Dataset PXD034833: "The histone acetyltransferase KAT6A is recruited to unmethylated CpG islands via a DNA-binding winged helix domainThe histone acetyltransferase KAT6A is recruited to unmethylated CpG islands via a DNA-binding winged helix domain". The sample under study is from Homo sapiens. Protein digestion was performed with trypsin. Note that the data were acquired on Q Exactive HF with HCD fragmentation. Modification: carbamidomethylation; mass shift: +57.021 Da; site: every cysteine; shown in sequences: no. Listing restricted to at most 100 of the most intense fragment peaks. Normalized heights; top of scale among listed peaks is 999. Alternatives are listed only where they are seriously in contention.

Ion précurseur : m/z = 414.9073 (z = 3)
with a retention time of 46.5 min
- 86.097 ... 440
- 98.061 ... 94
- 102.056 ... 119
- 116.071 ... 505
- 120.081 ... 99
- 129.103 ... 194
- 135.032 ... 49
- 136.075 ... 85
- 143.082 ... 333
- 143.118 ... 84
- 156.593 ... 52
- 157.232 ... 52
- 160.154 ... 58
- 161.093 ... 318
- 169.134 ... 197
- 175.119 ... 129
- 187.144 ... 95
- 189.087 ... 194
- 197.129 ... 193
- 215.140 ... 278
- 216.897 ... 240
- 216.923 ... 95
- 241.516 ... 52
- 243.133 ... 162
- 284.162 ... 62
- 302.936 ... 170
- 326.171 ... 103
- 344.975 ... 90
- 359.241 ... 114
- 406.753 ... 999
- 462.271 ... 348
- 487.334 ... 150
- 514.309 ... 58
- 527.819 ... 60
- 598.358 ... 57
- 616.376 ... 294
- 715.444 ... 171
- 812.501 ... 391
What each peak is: y1 +R (175.12), y3 +AL (359.24), y4 +K (487.33), y5 +E (616.38), y6 +V (715.44), y7 +P (812.50), y7++ (406.75), y9++ +LE (527.82), b2 +ST (189.09), y8-H2O++ (462.27), b3-H2O (284.16), a2 (161.09), internal PV-CO (169.13), internal TL-CO (187.14), internal PV (197.13), internal TL (215.14), internal LE (243.13), internal EPV (326.17), imm(L/I) (86.10), imm(E) (102.06)
ID: STLEPVEKALR
P(correct): 99%
Other possibilities: n/a
Modifications: none
Calculated mass: 1241.6980 Da
Precursor mass error: +1.7 ppm
Cleavages seen: 7 of 10
Measured neutral mass: 1241.700 Da
Residues whose order the peaks leave open: S1-T2, L3-E4, A9-L10